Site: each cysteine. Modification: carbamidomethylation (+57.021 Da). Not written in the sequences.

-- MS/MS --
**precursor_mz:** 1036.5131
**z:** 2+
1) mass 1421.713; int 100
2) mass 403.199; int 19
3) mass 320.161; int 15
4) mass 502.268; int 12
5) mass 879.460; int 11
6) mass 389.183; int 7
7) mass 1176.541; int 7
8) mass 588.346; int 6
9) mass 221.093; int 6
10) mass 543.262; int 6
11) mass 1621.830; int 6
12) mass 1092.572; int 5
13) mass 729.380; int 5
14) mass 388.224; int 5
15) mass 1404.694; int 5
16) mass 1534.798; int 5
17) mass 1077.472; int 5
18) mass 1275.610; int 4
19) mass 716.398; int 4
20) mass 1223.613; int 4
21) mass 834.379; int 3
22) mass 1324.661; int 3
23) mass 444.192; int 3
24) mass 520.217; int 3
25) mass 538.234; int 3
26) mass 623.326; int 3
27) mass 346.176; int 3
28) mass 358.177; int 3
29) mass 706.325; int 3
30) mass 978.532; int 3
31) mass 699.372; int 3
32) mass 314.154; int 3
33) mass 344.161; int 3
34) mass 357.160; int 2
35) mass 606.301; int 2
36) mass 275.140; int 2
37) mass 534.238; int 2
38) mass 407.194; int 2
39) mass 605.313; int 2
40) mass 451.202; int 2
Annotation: 221.093 = b2; 320.161 = b3; 444.192 = internal PTMN; 451.202 = b4; 538.234 = b5; 543.262 = internal PTMNV; 699.372 = y7-NH3; 706.325 = internal PTMNVY; 716.398 = y7; 879.460 = y8; 978.532 = y9; 1077.472 = b10-NH3; 1092.572 = y10; 1176.541 = b11-NH3; 1223.613 = y11; 1324.661 = y12; 1404.694 = y13-NH3; 1421.713 = y13; 1534.798 = y14; 1621.830 = y15
Call: YGVMSIPTMNVYQGGEVVK [near certain]
Share of listed intensity explained: 68%; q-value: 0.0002; Organism: Streptomyces rimosus; Measured neutral mass: 2071.012 Da; Residues the ladder does not order: Y1-G2, Q13-K19

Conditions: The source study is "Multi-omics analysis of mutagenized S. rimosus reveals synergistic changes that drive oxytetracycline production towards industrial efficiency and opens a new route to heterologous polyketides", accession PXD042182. Species sampled: Streptomyces rimosus subsp. rimosus. Sample conditions: material: cells. Digestion: trypsin. Tandem mass spectra were obtained on Q Exactive HF. Note that fragments of known charge are reported as if singly charged.